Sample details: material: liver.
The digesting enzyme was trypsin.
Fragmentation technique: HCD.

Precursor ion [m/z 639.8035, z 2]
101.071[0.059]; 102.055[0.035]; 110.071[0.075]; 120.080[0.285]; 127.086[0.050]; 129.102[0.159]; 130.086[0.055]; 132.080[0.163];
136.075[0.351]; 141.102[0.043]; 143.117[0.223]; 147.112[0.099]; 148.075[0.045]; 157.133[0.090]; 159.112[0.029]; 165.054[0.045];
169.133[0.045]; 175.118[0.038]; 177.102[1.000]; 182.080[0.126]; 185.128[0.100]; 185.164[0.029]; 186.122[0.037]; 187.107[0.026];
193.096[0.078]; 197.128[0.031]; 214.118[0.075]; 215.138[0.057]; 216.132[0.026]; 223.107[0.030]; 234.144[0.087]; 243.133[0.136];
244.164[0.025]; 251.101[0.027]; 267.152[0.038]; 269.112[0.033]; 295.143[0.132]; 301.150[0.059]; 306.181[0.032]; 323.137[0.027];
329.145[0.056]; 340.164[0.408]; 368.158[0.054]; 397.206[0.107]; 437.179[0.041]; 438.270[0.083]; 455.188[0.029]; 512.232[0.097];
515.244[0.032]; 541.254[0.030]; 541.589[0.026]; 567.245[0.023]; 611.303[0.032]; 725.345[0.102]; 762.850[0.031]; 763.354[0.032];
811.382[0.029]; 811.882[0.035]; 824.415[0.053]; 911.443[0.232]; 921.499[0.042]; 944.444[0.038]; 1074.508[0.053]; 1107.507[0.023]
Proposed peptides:
1. (+57.02)-FYSVNVDYSK - very likely, 85%
2. another sequence or form - long shot, 15%
Monoisotopic mass: 1277.5928 Da
Error: -0.3 ppm
Share of listed intensity explained: 62%
Backbone bonds with an ion: 9 of 9
Measured neutral mass: 1277.592 Da
Peak annotations:
120.080 → Imm-F
129.102 → y1-H2O+
130.086 → y1-NH3+
136.075 → Imm-Y
147.112 → y1+
159.112 → int. SV-CO
177.102 → a1+
186.122 → int. VN-CO
187.107 → int. SV
214.118 → int. VN
216.132 → y2-H2O+
223.107 → int. YS-CO
234.144 → y2+
251.101 → int. YS
301.150 → int. SVN
329.145 → int. NVD
340.164 → a2+
368.158 → b2+
397.206 → y3+
437.179 → b3-H2O+
455.188 → b3+
512.232 → y4+
611.303 → y5+
725.345 → y6+
824.415 → y7+
911.443 → y8+
1074.508 → y9+